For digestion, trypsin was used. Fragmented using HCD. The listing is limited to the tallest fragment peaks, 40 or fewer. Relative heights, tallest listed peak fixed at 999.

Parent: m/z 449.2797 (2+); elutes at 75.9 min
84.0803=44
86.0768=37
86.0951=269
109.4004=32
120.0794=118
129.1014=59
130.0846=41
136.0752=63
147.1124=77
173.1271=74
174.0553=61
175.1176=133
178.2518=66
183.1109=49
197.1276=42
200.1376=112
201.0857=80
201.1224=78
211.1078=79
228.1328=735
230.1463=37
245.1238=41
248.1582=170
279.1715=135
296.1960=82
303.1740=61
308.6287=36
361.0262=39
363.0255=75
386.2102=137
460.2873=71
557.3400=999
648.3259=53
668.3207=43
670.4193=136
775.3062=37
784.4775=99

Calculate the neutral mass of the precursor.
The m/z less the proton mass (1.00728), all multiplied by 2, is 896.545 Da.

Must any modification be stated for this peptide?
No reportable modification.

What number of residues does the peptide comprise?
It contains 8 residues.

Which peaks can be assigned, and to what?
557.34 → y5
228.13 → b2
86.10 → imm L/I
670.42 → y6
279.17 → y5^2+
175.12 → y1
200.14 → a2
296.20 → int PVV
211.11 → b2-NH3
460.29 → y4
197.13 → int PV
245.12 → y2-NH3

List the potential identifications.
INIPVVSR
How sure: 0.98